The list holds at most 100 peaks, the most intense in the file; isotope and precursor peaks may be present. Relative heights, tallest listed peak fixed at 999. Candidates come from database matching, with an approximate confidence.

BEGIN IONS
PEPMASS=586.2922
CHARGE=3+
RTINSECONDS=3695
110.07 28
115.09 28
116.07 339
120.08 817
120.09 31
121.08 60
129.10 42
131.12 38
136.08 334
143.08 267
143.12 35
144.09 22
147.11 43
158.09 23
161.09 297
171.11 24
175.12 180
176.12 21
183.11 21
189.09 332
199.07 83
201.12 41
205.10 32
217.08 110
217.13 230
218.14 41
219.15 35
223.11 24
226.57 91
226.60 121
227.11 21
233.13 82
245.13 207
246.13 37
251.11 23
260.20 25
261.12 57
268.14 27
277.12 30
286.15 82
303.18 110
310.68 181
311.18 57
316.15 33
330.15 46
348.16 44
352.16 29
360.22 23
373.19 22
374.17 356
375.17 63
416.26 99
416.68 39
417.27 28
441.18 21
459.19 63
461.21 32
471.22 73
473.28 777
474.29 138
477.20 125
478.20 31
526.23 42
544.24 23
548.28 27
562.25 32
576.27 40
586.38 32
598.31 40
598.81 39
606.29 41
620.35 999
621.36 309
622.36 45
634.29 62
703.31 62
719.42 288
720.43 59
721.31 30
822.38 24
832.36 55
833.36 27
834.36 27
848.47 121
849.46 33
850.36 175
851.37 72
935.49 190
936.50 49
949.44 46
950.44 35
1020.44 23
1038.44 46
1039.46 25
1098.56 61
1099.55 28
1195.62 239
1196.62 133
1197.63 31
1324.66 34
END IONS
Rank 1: STPFQ[Deamidated]PYSEVFGIQR (50%); STPFQ[Deamidated]PYSEVFGLQR (50%)
The sequence fits with Ile and with Leu.
Precursor neutral mass: 1755.855 Da
Ions assigned (top candidate): 620.35 -> y5+, 120.08 -> imm(F), 473.28 -> y4+, 374.17 -> internal PFQ[Deamidated], 136.08 -> imm(Y), 189.09 -> b2+, 621.36 -> y5+ iso1, 161.09 -> a2+, 719.42 -> y6+, 1195.62 -> y10+, 217.13 -> internal PF-CO, 245.13 -> internal PF, 935.49 -> y8+, 310.68 -> y5++, 175.12 -> y1+, 474.29 -> y4+ iso1, 1196.62 -> y10+ iso1, 477.20 -> internal Q[Deamidated]PYS, 848.47 -> y7+, 217.08 -> internal SE, 303.18 -> y2+, 416.26 -> y3+, 199.07 -> internal SE-H2O, 286.15 -> y2-NH3+, 233.13 -> internal PY-CO, 471.22 -> internal PFQ[Deamidated]P, 375.17 -> internal PFQ[Deamidated] iso1, 1098.56 -> y9+, 121.08 -> imm(F) iso1, 720.43 -> y6+ iso1, 261.12 -> internal PY, 311.18 -> y5++ iso1, 936.50 -> y8+ iso1, 1038.44 -> b9+, 330.15 -> internal PYS-H2O, 622.36 -> y5+ iso2, 348.16 -> internal PYS, 218.14 -> internal PF-CO iso1, 598.31 -> y10++, 598.81 -> y10++ iso1, 246.13 -> internal PF iso1, 143.12 -> internal GI-CO, 1324.66 -> y11+, 316.15 -> internal SEV, 205.10 -> internal FG, 562.25 -> b5+, 1197.63 -> y10+ iso2, 478.20 -> internal Q[Deamidated]PYS iso1, 277.12 -> internal FQ[Deamidated], 417.27 -> y3+ iso1, 223.11 -> internal YS-CO, 171.11 -> internal GI, 822.38 -> b7+, 544.24 -> b5-H2O+, 1020.44 -> b9-H2O+, 158.09 -> y1-NH3+, 360.22 -> y6++, 251.11 -> internal YS, 176.12 -> y1+ iso1, 227.11 -> internal Q[Deamidated]P

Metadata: Sample species: Arabidopsis thaliana. The sample: strain: Col-0; genotype: wild type; treatment: 15N metabolic labelling. Enzymatic digestion was performed using trypsin. These are HCD spectra acquired on Orbitrap Exploris 240.